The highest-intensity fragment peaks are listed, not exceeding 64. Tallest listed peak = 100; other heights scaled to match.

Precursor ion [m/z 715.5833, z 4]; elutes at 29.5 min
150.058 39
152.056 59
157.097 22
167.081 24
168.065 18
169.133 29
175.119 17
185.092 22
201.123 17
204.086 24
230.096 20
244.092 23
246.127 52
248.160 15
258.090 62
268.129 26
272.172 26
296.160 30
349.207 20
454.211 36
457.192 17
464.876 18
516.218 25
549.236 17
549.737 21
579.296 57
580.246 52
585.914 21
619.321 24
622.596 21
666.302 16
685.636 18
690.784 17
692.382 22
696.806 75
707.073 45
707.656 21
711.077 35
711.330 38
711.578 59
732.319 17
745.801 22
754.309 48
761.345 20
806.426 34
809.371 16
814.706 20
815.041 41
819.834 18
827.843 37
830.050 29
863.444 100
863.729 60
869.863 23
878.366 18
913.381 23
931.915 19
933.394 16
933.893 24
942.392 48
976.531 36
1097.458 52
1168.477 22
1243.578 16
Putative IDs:
- QQHEMC[Carbamidomethyl]LNHSNQFTQLGNITETTK (90%)
Modifications: carbamidomethylation on C6
Chemical formula: C118H187N37O42S2
Monoisotopic mass: 2858.3076 Da
Mass error: -1.2 ppm
Share of listed intensity explained: 33%
Precursor neutral mass: 2858.304 Da
Stretches of unproven order: Q1-Q12, T20-E21, T23-K24
Ions assigned:
248.160 → y2
349.207 → y3
579.296 → y5
585.914 → b14+++
692.382 → y6
711.077 → p-H2O++++
711.330 → p-NH3++++
711.578 → p-NH3++++ isotope
745.801 → b12-NH3++
754.309 → b12++
806.426 → y7
827.843 → b13++
863.444 → y8
878.366 → b14++
933.394 → b15-H2O++
933.893 → b15-H2O++ isotope
942.392 → b15++
976.531 → y9

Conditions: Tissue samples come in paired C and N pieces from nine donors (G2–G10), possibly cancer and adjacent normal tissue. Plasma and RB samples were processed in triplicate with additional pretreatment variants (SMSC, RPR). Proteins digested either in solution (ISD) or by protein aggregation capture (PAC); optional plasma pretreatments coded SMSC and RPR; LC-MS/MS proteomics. Digestion enzyme: trypsin. The method of fragmentation was HCD.